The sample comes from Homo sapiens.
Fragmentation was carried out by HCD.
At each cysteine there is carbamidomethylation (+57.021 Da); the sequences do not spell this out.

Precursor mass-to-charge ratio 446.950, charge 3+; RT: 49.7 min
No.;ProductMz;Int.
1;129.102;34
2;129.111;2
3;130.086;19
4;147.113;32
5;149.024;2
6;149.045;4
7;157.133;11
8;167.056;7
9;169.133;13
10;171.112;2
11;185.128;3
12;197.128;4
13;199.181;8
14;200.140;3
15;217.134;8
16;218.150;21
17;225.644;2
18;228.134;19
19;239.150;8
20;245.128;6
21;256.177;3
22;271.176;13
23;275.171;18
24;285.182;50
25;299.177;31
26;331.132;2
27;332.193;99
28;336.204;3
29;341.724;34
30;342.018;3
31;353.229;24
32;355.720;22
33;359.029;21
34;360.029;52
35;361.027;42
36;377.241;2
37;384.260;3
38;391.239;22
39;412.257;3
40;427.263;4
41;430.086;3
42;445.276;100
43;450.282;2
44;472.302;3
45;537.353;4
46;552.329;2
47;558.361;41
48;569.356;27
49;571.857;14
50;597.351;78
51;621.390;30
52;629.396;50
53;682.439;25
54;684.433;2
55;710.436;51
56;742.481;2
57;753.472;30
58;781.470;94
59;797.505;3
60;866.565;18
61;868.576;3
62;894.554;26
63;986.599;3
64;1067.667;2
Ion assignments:
147.113  y1
218.150  y2
275.171  y3
332.193  y4
445.276  y5
558.361  y6
629.396  y7
742.481  y8
986.599  y10
571.857  y11^2
621.390  y12^2
197.128  b2
353.229  b3
450.282  b4
225.644  b4^2
597.351  b5
299.177  b5^2
710.436  b6
355.720  b6^2
781.470  b7
391.239  b7^2
894.554  b8
129.102  y1-H2O
130.086  y1-NH3
200.140  y2-H2O
336.204  b3-NH3
217.134  b4-NH3^2
169.133  a2
569.356  a5
682.439  a6
753.472  a7
866.565  a8
157.133  internal LA-CO
171.112  internal LG
185.128  internal LA
228.134  internal LGG
245.128  internal PF
256.177  internal VR
Ranking: {"PVRPFLAILGGAK": 0.90}
Theoretical neutral mass: 1337.8183 Da
Explained intensity: 78%
Source protein: Phosphoglycerate kinase 2 (PGK2, P07205)
Protein positions: 204-216
Protein's organism: Homo sapiens
Measured neutral mass: 1337.828 Da
Order not shown by the fragments: none